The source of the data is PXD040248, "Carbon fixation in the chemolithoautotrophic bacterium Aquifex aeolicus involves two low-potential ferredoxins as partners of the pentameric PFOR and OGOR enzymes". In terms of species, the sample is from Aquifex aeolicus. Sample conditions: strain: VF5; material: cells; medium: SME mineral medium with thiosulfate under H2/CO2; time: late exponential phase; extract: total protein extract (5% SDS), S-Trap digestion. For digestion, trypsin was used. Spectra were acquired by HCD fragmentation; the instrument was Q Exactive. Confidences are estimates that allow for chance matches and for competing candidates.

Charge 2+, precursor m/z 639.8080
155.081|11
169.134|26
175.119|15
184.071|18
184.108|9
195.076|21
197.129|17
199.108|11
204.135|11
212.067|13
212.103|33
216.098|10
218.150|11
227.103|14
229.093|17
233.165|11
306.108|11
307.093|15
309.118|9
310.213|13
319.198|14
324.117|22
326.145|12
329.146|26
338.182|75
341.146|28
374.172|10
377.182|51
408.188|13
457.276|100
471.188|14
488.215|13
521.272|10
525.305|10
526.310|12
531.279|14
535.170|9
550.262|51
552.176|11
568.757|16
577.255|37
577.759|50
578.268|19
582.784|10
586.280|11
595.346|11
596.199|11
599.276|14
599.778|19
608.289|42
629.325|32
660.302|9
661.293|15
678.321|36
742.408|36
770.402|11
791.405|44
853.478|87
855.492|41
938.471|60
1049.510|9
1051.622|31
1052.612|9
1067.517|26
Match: NPEFIQPDYR
Assignment confidence: 0.99
Alternative assignments: nothing close
Mods: none
Theoretical neutral mass: 1277.6041 Da
Protein's organism: Aquifex aeolicus
Precursor neutral mass: 1277.601 Da
Assigned peaks: {"y2": 338.18, "y7": 938.47, "y4": 550.26, "y6": 791.41, "y5": 678.32, "b2": 212.10, "b3": 341.15, "y8": 1067.52, "b3-NH3": 324.12, "b2-NH3": 195.08, "y5-NH3": 661.29, "y1": 175.12, "b4-NH3": 471.19, "b4": 488.22, "y9 2+": 582.78, "int. PEF": 374.17, "a2": 184.11, "y8-H2O": 1049.51}
Likely co-fragmented peptide: NNPVLLGDPGVGK, 2+, precursor 640.35. Ions: y2 204.14, b2 229.09, b3 326.15, y5 457.28, y7 629.33, y8 742.41, y9 855.49, y11 1051.62